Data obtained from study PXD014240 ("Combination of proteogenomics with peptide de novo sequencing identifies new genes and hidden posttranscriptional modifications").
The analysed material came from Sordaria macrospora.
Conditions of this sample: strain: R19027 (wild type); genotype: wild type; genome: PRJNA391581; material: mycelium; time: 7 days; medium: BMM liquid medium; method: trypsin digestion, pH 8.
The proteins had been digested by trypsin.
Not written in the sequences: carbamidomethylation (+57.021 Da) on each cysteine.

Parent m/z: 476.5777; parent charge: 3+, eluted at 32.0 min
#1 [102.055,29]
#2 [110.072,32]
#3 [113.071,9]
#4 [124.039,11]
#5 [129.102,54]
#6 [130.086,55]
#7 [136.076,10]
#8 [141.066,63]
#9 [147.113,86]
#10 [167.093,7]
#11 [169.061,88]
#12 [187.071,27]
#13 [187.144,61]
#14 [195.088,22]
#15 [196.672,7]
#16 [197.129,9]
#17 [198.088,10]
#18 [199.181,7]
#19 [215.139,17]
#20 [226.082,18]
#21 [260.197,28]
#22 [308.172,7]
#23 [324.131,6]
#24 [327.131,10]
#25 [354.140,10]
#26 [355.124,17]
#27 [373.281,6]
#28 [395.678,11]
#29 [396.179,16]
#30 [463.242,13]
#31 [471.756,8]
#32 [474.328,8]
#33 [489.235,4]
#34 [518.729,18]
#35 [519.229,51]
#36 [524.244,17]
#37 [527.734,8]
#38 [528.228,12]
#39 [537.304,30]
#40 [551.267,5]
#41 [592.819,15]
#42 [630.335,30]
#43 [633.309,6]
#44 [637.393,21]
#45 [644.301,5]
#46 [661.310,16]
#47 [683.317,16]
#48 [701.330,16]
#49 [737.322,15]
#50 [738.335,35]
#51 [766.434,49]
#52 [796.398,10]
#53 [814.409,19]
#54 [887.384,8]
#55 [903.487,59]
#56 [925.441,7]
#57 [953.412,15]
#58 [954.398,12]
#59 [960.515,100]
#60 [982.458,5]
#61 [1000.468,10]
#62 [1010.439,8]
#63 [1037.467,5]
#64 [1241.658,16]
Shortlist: {"(-17.03)-QGGEIGHEYTLIK": "almost certain, 99%"}
Mods: cyclisation to pyroglutamate on the N-terminus; Molecular formula: C64H98N16O21; Intensity explained: 73%; Bond coverage: 11 of 12; From protein: Protein-serine/threonine kinase (SMACR_01802, A0A8S9A082); Protein positions: 27-39; Species: Sordaria macrospora; Observed mass: 1426.711 Da; Stretches of unproven order: Q1-G2
Peak identities: 147.113 y1 | 260.197 y2 | 373.281 y3 | 187.144 y3++ | 474.328 y4 | 637.393 y5 | 766.434 y6 | 903.487 y7 | 960.515 y8 | 537.304 y9++ | 630.335 y11++ | 169.061 b2 | 226.082 b3 | 355.124 b4 | 954.398 b9 | 528.228 b10++ | 129.102 y1-H2O | 130.086 y1-NH3 | 471.756 y8-H2O++ | 592.819 y10-H2O++ | 1241.658 y11-H2O | 141.066 a2 | 198.088 a3 | 327.131 a4 | 167.093 internal GH-CO | 187.071 internal GE | 195.088 internal GH | 197.129 internal TL-H2O | 215.139 internal TL | 308.172 internal IGH | 324.131 internal GHE | 102.055 Imm-E | 110.072 Imm-H | 136.076 Imm-Y